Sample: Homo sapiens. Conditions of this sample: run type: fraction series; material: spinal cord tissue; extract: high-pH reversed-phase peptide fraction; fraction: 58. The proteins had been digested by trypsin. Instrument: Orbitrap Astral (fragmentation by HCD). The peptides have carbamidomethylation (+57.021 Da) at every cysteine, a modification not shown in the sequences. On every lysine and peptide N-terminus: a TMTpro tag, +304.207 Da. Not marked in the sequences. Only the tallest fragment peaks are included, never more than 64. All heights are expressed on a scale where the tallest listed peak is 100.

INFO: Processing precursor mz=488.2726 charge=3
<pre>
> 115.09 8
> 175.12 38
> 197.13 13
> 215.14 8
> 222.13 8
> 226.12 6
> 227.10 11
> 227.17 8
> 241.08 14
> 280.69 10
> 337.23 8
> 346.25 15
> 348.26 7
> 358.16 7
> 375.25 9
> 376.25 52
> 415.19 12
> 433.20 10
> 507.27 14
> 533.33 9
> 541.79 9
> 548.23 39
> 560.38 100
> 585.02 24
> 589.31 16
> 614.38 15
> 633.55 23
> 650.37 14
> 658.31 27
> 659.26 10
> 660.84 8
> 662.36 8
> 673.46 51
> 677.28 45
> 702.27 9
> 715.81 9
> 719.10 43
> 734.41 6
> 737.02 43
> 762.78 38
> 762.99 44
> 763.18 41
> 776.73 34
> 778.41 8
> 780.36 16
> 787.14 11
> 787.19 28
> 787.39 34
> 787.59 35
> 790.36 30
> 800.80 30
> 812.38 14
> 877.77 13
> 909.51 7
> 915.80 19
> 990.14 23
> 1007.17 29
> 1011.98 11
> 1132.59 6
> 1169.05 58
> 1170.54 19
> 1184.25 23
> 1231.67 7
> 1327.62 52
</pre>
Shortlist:
1. ALALLEDEER (almost certain, 99%)
Mods: only the fixed ones
Elemental formula: C57[13C]7H108N14[15N]2O22
Calculated monoisotopic mass: 1461.8000 Da
Precursor error: -2.7 ppm
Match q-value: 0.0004
Source protein: Extended synaptotagmin-2 (ESYT2, A0FGR8)
Ion assignments:
y1 175.12
a1 348.26
b1 376.25
y3-18 415.19
y3 433.20
y4 548.23
b3 560.38
y5-18 659.26
b4 673.46
y5 677.28
y6 790.36